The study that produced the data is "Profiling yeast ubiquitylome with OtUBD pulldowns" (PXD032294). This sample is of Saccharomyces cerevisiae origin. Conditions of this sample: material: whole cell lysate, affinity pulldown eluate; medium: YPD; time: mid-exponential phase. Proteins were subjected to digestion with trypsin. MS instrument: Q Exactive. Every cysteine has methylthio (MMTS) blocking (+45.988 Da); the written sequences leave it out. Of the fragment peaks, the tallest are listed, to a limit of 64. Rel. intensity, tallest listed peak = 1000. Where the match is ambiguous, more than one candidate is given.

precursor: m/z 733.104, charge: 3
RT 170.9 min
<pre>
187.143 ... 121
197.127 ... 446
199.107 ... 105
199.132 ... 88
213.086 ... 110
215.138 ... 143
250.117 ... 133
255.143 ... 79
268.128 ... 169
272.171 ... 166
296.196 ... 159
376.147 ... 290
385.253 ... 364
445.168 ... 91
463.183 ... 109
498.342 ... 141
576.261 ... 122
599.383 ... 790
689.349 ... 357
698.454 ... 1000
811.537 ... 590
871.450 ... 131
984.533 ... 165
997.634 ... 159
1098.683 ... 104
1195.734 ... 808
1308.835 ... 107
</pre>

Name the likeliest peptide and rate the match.
1. ITVPDYSIIPTSVLVTLLPR 90%

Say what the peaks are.
187.143: a2
197.127: b2-H2O
199.107: internal PT
213.086: internal PD
215.138: b2
255.143: y2-NH3
272.171: y2
296.196: b3-H2O
376.147: internal PDY
385.253: y3
463.183: internal PDYS
498.342: y4
576.261: internal PDYSI
599.383: y5
689.349: b6
698.454: y6
811.537: y7
871.450: b8-H2O
984.533: b9-H2O
997.634: y9
1098.683: y10
1195.734: y11

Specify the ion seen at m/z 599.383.
Ion: y5. m/z: 599.383. Corresponds to the last 5 residues (TLLPR), charge 1+.

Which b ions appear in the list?
b2 and b6.

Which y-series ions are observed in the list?
y2, y3, y4, y5, y6, y7, y9, y10 and y11.

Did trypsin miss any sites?
Count: 0.